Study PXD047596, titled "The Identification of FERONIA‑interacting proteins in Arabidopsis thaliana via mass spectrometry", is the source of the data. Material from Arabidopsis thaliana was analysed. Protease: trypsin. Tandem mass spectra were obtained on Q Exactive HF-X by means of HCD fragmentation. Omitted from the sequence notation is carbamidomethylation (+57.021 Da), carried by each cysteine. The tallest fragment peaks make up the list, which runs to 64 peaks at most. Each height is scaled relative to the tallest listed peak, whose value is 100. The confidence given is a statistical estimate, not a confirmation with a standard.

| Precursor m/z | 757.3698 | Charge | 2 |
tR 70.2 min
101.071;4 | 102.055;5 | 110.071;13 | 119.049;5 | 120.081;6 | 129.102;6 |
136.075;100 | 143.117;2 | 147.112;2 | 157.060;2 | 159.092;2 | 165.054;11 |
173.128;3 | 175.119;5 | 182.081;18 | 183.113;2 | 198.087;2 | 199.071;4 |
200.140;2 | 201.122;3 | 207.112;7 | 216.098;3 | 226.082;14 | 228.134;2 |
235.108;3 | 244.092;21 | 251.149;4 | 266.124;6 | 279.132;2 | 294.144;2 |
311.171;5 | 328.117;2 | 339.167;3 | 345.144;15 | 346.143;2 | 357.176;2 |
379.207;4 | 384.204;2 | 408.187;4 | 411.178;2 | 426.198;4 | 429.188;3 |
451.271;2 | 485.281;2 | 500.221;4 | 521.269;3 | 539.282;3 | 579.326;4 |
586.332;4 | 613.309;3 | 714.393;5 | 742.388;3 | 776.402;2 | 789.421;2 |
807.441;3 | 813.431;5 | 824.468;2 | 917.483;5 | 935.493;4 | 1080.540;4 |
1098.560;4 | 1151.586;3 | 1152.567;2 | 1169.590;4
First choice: ENISLLHQYAYY (almost certain, 99%)
PTMs: none
Theoretical neutral mass: 1512.7249 Da
Error: +0.1 ppm
Cleavage: one end was not made by the enzyme
Residues the ladder does not order: E1-N2, S4-H7
Fragment ions:
  101.071 imm(Q)
  102.055 a1
  110.071 imm(H)
  136.075 imm(Y)
  173.128 int IS-CO
  182.081 y1
  183.113 int IS-H2O
  200.140 int NI-CO
  201.122 int IS
  207.112 int YA-CO
  216.098 a2
  226.082 b2-H2O
  228.134 int NI
  235.108 int YA
  244.092 b2
  251.149 int LH
  266.124 int HQ
  339.167 b3-H2O
  345.144 y2
  357.176 b3
  379.207 int LHQ
  426.198 b4-H2O
  429.188 int HQY
  500.221 int HQYA
  539.282 b5-H2O
  789.421 b7-H2O
  807.441 b7
  917.483 b8-H2O
  935.493 b8
  1080.540 b9-H2O
  1098.560 b9
  1151.586 b10-H2O
  1152.567 b10-NH3
  1169.590 b10